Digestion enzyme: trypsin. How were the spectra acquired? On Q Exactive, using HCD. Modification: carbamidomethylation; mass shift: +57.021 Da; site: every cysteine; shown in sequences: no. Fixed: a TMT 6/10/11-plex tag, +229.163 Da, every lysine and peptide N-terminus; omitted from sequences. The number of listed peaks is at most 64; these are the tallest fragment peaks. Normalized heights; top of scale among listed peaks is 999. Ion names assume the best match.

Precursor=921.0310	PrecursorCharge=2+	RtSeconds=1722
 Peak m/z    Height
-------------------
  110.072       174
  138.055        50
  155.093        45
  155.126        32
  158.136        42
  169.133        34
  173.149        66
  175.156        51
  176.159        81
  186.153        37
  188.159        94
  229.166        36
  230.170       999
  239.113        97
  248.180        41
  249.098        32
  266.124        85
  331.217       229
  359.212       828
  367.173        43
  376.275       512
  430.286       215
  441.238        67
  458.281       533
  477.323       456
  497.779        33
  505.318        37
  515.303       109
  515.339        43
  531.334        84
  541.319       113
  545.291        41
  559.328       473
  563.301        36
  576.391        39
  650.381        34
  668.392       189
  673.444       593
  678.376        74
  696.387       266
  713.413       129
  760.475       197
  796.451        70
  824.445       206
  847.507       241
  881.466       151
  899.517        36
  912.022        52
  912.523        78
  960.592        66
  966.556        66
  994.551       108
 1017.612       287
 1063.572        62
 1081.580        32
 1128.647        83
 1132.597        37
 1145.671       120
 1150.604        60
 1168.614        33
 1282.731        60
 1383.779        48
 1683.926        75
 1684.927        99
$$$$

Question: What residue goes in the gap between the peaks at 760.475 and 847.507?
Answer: They sit 87.032 apart, and that matches serine (S) (residue mass 87.032).

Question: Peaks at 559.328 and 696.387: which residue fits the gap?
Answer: The separation is 137.059, consistent with histidine (H) at residue mass 137.059.

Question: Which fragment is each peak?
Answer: {"110.072": "immonium H", "230.170": "whole tag", "239.113": "int. TH", "266.124": "int. HQ", "331.217": "a1", "359.212": "b1", "367.173": "int. THQ", "376.275": "y1", "430.286": "a2", "441.238": "b6^2+", "458.281": "b2", "477.323": "y2", "497.779": "b7^2+", "531.334": "a3", "541.319": "b3-H2O", "559.328": "b3", "576.391": "y3", "668.392": "a4", "673.444": "y4", "678.376": "b4-H2O", "696.387": "b4", "760.475": "y5", "796.451": "a5", "824.445": "b5", "847.507": "y6", "881.466": "b6", "912.022": "precursor-H2O^2+", "912.523": "precursor-NH3^2+", "960.592": "y7", "966.556": "a7", "994.551": "b7", "1017.612": "y8", "1063.572": "b8-H2O", "1081.580": "b8", "1128.647": "y9-NH3", "1145.671": "y9", "1150.604": "b9-H2O", "1168.614": "b9", "1282.731": "y10", "1383.779": "y11"}

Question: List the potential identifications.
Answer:
#1 EVTHQGLSSPVTK | 99%

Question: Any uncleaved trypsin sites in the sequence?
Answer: None present.

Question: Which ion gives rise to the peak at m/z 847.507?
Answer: For m/z 847.507, the assignment is y6: the last 6 residues (SSPVTK), charge 1+.

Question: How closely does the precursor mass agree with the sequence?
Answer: +0.8 ppm, based on a calculated m/z of 921.0303.

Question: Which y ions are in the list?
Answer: y1, y2, y3, y4, y5, y6, y7, y8, y9, y10 and y11.